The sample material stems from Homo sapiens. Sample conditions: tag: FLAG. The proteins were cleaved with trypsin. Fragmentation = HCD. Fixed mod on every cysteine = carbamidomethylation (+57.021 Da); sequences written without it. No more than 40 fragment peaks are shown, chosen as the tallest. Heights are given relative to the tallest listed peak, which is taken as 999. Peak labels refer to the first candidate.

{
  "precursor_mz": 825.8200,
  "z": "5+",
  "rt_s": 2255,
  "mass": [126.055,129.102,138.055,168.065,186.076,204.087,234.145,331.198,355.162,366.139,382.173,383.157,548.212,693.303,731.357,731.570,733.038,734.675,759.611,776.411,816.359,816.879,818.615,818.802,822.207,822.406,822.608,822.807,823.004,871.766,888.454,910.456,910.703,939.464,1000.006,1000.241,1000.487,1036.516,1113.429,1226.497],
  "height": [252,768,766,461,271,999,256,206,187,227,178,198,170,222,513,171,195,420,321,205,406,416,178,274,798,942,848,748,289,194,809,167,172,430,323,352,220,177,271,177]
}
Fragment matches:
- 129.10: y1-H2O
- 234.15: y2
- 331.20: y3
- 731.36: b13++
- 776.41: y8
- 822.21: prec-NH3^5
- 822.41: prec-NH3^5 isotope
- 822.61: prec-NH3^5 2nd isotope
- 822.81: prec-NH3^5 3rd isotope
- 871.77: b23+++
- 888.45: y24+++
- 1000.49: b9-H2O
Ranked matches:
#1 KDKDSIHGHSQLDKRPEPSTLENITDDKYATVSSPSK as its M+1 isotope	60%
Measured neutral mass: 4124.064 Da (M+1 peak)